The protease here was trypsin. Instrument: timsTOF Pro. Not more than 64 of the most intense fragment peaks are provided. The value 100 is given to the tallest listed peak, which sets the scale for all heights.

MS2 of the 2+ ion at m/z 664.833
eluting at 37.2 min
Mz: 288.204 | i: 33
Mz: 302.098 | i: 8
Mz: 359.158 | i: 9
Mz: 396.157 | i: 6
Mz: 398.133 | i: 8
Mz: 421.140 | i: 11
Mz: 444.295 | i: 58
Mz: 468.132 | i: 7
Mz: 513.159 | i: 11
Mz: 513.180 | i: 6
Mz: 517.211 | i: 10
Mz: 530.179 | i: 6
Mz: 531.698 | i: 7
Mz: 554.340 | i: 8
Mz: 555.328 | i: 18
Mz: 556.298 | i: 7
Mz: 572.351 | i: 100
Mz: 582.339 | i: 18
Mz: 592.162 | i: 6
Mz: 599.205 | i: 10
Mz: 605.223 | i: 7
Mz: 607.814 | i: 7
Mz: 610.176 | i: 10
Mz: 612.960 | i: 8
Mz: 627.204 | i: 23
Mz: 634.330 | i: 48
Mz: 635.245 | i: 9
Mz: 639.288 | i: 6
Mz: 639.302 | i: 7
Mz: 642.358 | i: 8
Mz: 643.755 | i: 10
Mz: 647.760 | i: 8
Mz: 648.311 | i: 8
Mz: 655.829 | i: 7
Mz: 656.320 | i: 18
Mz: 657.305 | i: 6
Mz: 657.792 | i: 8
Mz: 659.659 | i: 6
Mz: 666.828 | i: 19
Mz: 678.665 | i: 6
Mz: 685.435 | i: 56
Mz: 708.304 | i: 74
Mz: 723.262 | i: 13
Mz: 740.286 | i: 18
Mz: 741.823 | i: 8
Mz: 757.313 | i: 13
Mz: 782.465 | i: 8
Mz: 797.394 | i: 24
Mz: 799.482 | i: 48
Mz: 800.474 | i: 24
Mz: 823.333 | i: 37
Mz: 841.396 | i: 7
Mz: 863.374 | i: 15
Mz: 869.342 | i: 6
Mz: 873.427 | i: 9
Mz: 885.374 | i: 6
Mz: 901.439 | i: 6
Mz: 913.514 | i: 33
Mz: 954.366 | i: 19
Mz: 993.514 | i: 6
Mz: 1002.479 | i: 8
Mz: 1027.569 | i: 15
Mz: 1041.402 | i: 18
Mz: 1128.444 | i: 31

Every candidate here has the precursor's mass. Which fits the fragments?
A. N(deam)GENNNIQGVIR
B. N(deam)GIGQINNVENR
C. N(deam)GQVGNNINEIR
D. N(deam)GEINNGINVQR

The peptide is N(deam)GENNNIQGVIR (A). In terms of matched b and y ions, the counts are 11 for A, 0 for B, 1 for C and 2 for D.

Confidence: 98%
Ions assigned: 288.204 y2, 302.098 b3, 398.133 b4-H2O, 444.295 y4, 513.159 b5-NH3, 530.179 b5, 555.328 y5-NH3, 572.351 y5, 627.204 b6-NH3, 655.829 p-H2O++, 656.320 p-NH3++, 685.435 y6, 740.286 b7-NH3, 757.313 b7, 782.465 y7-NH3, 799.482 y7, 885.374 b8, 913.514 y8, 1027.569 y9